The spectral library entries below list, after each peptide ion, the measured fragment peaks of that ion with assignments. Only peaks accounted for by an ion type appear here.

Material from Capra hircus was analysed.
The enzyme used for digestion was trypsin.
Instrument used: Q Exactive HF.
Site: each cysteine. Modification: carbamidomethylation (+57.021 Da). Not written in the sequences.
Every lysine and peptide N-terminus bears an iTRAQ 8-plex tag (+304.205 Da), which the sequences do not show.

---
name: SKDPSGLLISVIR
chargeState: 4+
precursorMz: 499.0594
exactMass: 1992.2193
Mz: [157.097,175.119,185.092,201.124,224.104,242.115,271.176,288.202,387.271,392.239,412.773,470.286,474.303,548.336,553.325,562.329,576.838,581.832,587.386,590.841,647.379,700.471,870.585]
intensity: [48,207,30,45,41,50,113,47,45,44,65,999,441,42,44,71,65,89,323,348,128,122,41]
assignment: ["int PS-CO","y1","int PS","int IS","int PSG-H2O","int PSG","y2-NH3","y2","y3","b1","b2++","b3++","y4","int KD","b5-H2O++","b5++","y11-NH3++","b6-H2O++","y5","b6++","b7++","y6","y8"]
Confidence in the match: high

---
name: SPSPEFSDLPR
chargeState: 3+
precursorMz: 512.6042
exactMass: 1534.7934
Mz: [102.055,112.087,158.093,175.120,255.146,272.171,305.211,332.123,350.134,368.230,385.256,392.240,500.282,548.330,558.316,576.328,587.315,734.382,845.418,863.425,960.482]
intensity: [110,61,72,336,513,364,91,80,99,62,734,999,192,102,284,292,389,628,146,360,248]
assignment: ["E immonium","R-NH3 immonium","y1-NH3","y1","y2-NH3","y2","cleaved tag","int FSD-H2O","int FSD","y3-NH3","y3","b1","y4","a3","b3-H2O","b3","y5","y6","y7-H2O","y7","y8"]
Confidence in the match: high

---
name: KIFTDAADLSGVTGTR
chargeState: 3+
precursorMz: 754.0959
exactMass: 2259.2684
Mz: [112.087,157.096,158.093,175.119,201.124,259.142,333.188,369.256,417.209,425.798,434.235,499.333,533.311,590.321,607.370,642.888,677.356,735.922,737.508,790.443,905.471,976.507,1047.546,1162.567,1263.613,1410.692,1411.685,1523.784]
intensity: [64,111,86,262,68,54,65,999,97,394,117,195,62,140,522,116,299,288,103,646,214,149,378,160,137,165,188,104]
assignment: ["R-NH3 immonium","int GV","y1-NH3","y1","int LS","y2-NH3","y3","b1++","y4-NH3","b2++","y4","b3++","y5","y6","b5++","b6++","y7","b8++","b1","y8","y9","y10","y11","y12","y13","y14","y14 isotope","y15"]
Confidence in the match: high

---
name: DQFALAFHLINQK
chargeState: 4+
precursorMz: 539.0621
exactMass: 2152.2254
Mz: [101.071,110.071,157.134,185.129,285.135,305.210,356.170,420.236,451.314,520.302,528.820,548.295,562.345,667.371,693.416,695.355,766.410,789.477,806.498,879.492,919.587,950.521,1097.598]
intensity: [240,999,112,153,264,131,323,839,282,185,59,979,91,132,174,300,123,46,167,57,123,73,79]
assignment: ["Q immonium","H immonium","int AL-CO","int AL","int FH","cleaved tag","int AFH","b1","y1","a2","y6++","b2","y2-NH3","a3","y3","b3","b4","y4-NH3","y4","b5","y5","b6","b7"]
Confidence in the match: high

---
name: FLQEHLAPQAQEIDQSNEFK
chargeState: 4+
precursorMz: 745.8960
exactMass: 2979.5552
Mz: [101.071,102.055,110.071,297.156,305.209,425.212,451.314,452.281,480.264,536.808,565.355,572.324,598.382,684.881,693.423,720.396,784.426,822.463,841.466,959.525,1039.541,1072.599,1143.641]
intensity: [472,349,630,303,262,148,771,285,907,515,216,999,461,495,254,140,188,463,138,331,142,270,562]
assignment: ["Q immonium","E immonium","H immonium","int APQ","cleaved tag","int PQAQ","y1","b1","b5++","b6++","b2","b7++","y2","b9++","b3","b10++","b11++","b4","y4","b5","y6-NH3","b6","b7"]
Confidence in the match: high